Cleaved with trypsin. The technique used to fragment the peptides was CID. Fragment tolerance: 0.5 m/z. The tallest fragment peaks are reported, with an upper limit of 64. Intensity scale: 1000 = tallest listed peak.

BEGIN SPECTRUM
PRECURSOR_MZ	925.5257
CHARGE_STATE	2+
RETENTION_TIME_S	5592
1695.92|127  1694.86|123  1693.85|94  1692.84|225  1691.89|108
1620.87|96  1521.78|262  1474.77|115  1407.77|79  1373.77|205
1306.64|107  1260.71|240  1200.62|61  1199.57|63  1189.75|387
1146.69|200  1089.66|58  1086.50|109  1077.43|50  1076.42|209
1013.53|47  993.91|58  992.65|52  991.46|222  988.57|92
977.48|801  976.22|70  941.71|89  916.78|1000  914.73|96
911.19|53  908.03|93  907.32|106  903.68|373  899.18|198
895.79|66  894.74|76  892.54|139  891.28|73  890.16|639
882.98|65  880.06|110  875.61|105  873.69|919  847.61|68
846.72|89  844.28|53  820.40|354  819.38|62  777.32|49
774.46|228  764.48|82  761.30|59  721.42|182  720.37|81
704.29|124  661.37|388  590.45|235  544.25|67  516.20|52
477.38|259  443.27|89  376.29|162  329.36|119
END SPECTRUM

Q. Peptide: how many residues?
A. 13 residues long.

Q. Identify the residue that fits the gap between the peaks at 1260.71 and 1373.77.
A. The residue mass of leucine or isoleucine (L/I) is 113.08, which matches the gap of 113.06.

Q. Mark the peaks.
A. y1 (376.29); y2 (477.38); y3 (590.45); y4 (661.37); y5 (774.46); y6 (873.69); y7 (988.57); y8 (1089.66); y9 (1146.69); y10 (1306.64); y11 (1407.77); y12 (1521.78); b1 (329.36); b2 (443.27); b3 (544.25); b4 (704.29); b5 (761.30); b7 (977.48); b8 (1076.42); b9 (1189.75); b10 (1260.71); b11 (1373.77); b12 (1474.77); p-H2O++ (916.78); b8 isotope (1077.43)

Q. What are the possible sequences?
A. (+229.16)-VNTC(+57.02)GTDVIALTK(+229.16)
Conf.: 99%

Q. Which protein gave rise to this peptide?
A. BLOC-1-related complex subunit 7 (Borcs7, Q9CRC6), residues 24 to 36.

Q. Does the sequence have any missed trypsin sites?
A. No site was missed.

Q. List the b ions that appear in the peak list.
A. b1, b2, b3, b4, b5, b7, b8, b9, b10, b11 and b12.